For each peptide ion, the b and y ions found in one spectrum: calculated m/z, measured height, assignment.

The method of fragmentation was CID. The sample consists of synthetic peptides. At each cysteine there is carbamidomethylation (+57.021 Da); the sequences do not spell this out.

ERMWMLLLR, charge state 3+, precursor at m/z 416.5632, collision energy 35
m/z = 143.579 height = 6 assignment = b2^2
m/z = 175.119 height = 140 assignment = y1
m/z = 201.147 height = 53 assignment = y3^2
m/z = 209.099 height = 1 assignment = b3^2
m/z = 257.689 height = 152 assignment = y4^2
m/z = 286.151 height = 55 assignment = b2
m/z = 288.203 height = 389 assignment = y2
m/z = 302.139 height = 59 assignment = b4^2
m/z = 323.209 height = 72 assignment = y5^2
m/z = 367.659 height = 268 assignment = b5^2
m/z = 401.287 height = 718 assignment = y3
m/z = 416.249 height = 10 assignment = y6^2
m/z = 417.191 height = 4 assignment = b3
m/z = 424.201 height = 99 assignment = b6^2
m/z = 480.743 height = 165 assignment = b7^2
m/z = 481.769 height = 23 assignment = y7^2
m/z = 514.371 height = 1000 assignment = y4
m/z = 537.285 height = 53 assignment = b8^2
m/z = 559.820 height = 46 assignment = y8^2
m/z = 603.271 height = 62 assignment = b4
m/z = 645.412 height = 111 assignment = y5
m/z = 734.311 height = 92 assignment = b5
m/z = 831.491 height = 8 assignment = y6
m/z = 847.395 height = 14 assignment = b6
m/z = 960.479 height = 1 assignment = b7

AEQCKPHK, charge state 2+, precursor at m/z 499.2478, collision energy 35
m/z = 201.087 height = 133 assignment = b2
m/z = 329.146 height = 142 assignment = b3
m/z = 335.179 height = 230 assignment = y5^2
m/z = 381.224 height = 1000 assignment = y3
m/z = 399.208 height = 250 assignment = y6^2
m/z = 426.195 height = 43 assignment = b7^2
m/z = 463.729 height = 958 assignment = y7^2
m/z = 489.176 height = 85 assignment = b4
m/z = 509.319 height = 115 assignment = y4
m/z = 617.271 height = 135 assignment = b5
m/z = 669.350 height = 415 assignment = y5
m/z = 714.324 height = 67 assignment = b6
m/z = 797.409 height = 230 assignment = y6
m/z = 851.383 height = 324 assignment = b7

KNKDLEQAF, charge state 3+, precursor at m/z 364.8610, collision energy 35
m/z = 122.076 height = 1 assignment = b2^2
m/z = 166.086 height = 237 assignment = y1
m/z = 186.124 height = 1 assignment = b3^2
m/z = 237.123 height = 28 assignment = y2
m/z = 243.145 height = 9 assignment = b2
m/z = 300.179 height = 8 assignment = b5^2
m/z = 365.182 height = 1 assignment = y3
m/z = 371.240 height = 2 assignment = b3
m/z = 425.719 height = 15 assignment = y7^2
m/z = 428.730 height = 48 assignment = b7^2
m/z = 464.248 height = 1000 assignment = b8^2
m/z = 482.740 height = 5 assignment = y8^2
m/z = 486.267 height = 5 assignment = b4
m/z = 494.225 height = 1 assignment = y4
m/z = 599.351 height = 5 assignment = b5
m/z = 607.309 height = 1 assignment = y5
m/z = 722.336 height = 1 assignment = y6
m/z = 728.394 height = 1 assignment = b6
m/z = 850.430 height = 1 assignment = y7